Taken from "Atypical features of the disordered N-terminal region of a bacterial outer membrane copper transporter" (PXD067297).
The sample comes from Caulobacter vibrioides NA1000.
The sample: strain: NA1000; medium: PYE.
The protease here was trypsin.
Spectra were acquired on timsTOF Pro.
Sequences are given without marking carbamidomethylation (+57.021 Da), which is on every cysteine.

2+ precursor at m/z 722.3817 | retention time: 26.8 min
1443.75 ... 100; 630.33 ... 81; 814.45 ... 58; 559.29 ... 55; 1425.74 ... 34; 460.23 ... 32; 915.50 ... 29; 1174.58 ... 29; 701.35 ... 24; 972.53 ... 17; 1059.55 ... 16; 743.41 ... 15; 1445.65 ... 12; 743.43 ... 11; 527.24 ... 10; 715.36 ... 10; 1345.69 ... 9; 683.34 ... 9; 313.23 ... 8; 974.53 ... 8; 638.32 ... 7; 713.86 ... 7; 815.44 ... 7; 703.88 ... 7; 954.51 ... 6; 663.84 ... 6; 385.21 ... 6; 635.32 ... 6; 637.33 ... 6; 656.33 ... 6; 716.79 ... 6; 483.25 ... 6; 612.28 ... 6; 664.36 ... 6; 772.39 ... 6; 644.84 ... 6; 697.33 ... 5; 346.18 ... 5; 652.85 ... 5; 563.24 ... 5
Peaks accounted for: 346.18: y3, 460.23: y4, 559.29: y5, 630.33: y6, 743.41: y7, 814.45: y8, 915.50: y9, 972.53: y10, 1059.55: y11, 1174.58: y12, 385.21: b4, 701.35: b8, 954.51: y10-H2O, 635.32: y13-H2O^2+, 663.84: y14-H2O^2+, 683.34: b8-H2O, 713.86: precursor-NH3^2+, 1443.75: precursor
Best candidate: VGIDSGTALAVNNGR (confidence 0.99)
Modified residues: none
Calculated monoisotopic mass: 1442.7478 Da
Precursor error: +0.8 ppm
Share of listed intensity explained: 73%
Precursor neutral mass: 1442.749 Da
Order taken from the database: V1-I3, N13-R15